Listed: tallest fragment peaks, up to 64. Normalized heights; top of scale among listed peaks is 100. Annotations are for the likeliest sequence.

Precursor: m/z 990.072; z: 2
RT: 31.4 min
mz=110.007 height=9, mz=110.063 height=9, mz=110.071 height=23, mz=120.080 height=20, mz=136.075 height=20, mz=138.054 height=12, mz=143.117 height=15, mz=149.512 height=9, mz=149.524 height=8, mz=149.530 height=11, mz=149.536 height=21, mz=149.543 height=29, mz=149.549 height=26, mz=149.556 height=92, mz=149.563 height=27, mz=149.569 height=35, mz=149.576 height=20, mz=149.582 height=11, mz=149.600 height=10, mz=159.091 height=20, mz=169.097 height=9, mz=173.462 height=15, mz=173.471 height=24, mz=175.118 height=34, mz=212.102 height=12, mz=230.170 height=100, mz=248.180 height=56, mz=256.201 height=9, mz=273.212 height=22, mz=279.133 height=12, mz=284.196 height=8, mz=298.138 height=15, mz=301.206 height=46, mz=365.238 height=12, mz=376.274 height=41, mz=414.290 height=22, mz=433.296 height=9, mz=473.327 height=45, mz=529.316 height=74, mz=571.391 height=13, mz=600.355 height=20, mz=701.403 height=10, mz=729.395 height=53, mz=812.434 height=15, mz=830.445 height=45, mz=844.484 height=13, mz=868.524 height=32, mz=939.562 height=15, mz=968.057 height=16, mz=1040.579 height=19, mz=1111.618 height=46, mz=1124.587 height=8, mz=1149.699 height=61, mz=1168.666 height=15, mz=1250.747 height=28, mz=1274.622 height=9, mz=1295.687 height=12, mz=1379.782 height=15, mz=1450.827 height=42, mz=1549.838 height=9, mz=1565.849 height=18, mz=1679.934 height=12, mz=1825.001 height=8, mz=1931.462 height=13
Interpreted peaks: y1 +R at 175.118, y5 at 571.391, y8 +PAE at 868.524, y9 +A at 939.562, y11 +PL at 1149.699, y12 +T at 1250.747, y13 +E at 1379.782, y14 +A at 1450.827, y15 +D at 1565.849, b1 +(tmt)-A at 301.206, b2 +I at 414.290, b3 +D at 529.316, b4 +A at 600.355, b5 +E at 729.395, b6 +T at 830.445, b8 +PL at 1040.579, b9 +A at 1111.618, b6-H2O at 812.434, a1 at 273.212, a5 at 701.403, int. AP at 169.097, int. LAV at 284.196, int. PAE at 298.138, tag ion at 230.170
Possible identities: {"(tmt)-AIDAETPLAPAELAVLR": "99%"}
Mods: a TMT 6/10/11-plex tag on the N-terminus
Theoretical neutral mass: 1978.1302 Da
Matched intensity: 50%
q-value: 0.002
Taxon: Chaetomium thermophilum
Peptide ends: one end was not made by the enzyme

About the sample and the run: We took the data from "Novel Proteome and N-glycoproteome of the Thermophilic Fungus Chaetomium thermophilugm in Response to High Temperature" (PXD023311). The specimen is from Thermochaetoides thermophila. Conditions of this sample: strain: CGMCC 3.17990; material: mycelium; medium: CCM medium; time: 3 days growth; temperature: 30, 50 and 55 °C mixed in one TMT set; fraction: 16. The proteins had been digested by trypsin. Fragmentation by HCD; spectra measured on Q Exactive Plus.